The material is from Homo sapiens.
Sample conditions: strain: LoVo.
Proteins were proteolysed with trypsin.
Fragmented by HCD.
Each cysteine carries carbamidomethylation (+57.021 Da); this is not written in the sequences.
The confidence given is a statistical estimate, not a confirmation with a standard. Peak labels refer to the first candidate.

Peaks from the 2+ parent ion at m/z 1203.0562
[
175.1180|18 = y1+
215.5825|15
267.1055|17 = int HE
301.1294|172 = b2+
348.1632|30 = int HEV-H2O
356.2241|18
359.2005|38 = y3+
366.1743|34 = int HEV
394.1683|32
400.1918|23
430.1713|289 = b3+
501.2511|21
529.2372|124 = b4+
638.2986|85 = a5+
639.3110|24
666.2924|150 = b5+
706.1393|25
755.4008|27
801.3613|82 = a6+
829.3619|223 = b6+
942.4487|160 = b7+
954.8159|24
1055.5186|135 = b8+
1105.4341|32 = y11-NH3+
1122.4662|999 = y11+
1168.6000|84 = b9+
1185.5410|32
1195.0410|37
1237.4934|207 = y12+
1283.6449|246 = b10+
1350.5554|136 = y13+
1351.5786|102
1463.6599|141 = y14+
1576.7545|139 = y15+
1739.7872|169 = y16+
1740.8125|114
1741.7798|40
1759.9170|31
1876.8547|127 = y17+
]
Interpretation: YHEVHYILLDPSCSGSGMPSR, 99%
PTMs: only the fixed ones
Chemical formula: C104H157N29O33S2
Calculated monoisotopic mass: 2404.0940 Da
Precursor mass error: +1.6 ppm
Backbone bonds with an ion: 11 of 20